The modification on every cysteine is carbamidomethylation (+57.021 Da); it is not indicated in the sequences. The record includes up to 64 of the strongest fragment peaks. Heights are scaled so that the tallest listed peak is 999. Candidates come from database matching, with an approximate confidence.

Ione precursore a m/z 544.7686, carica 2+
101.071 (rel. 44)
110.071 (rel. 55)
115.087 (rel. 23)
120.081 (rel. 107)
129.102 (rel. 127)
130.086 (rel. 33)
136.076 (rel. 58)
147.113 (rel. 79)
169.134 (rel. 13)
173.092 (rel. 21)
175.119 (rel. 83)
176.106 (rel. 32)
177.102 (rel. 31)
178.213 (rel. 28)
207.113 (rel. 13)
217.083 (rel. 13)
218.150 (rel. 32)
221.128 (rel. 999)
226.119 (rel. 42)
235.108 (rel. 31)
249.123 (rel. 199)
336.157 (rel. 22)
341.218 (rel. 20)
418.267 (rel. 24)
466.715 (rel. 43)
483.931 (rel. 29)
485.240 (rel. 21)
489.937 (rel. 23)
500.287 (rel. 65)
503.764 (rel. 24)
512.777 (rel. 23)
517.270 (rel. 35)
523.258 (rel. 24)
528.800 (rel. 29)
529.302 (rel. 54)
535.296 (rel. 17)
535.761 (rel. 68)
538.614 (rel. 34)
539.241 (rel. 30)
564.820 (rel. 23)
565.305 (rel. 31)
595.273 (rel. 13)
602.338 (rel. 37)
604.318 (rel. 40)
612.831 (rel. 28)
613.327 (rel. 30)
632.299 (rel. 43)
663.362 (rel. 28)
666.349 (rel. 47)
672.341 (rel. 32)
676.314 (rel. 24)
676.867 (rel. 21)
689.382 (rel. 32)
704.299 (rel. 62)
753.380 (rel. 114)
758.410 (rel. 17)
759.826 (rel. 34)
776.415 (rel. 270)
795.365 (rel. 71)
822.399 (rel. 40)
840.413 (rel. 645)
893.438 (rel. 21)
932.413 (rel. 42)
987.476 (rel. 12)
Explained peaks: 120.081: Imm-F | 129.102: y1-H2O | 130.086: y1-NH3 | 147.113: y1 | 207.113: int. FS-CO | 218.150: y2 | 221.128: a2 | 235.108: int. FS | 249.123: b2 | 336.157: b3 | 418.267: y4 | 485.240: y9-H2O^2+ | 512.777: precursor-CH4SO^2+ | 535.761: precursor-H2O^2+ | 565.305: y5 | 666.349: y6 | 689.382: y7-CH4SO | 753.380: y7 | 776.415: y8-CH4SO | 822.399: y8-H2O | 840.413: y8 | 987.476: y9
Proposed peptides:
* TFSSTM(+15.99)SLAK, 99%
Molecular formula: C46H77N11O17S; Theoretical neutral mass: 1087.5220 Da; Precursor mass error: +0.6 ppm; Bonds covered: 8 of 9; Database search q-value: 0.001; Observed mass: 1087.523 Da; Peptide ends: one end was not made by the enzyme

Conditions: Instrument = Orbitrap Fusion ETD; fragmentation = HCD. The sample consists of synthetic peptides.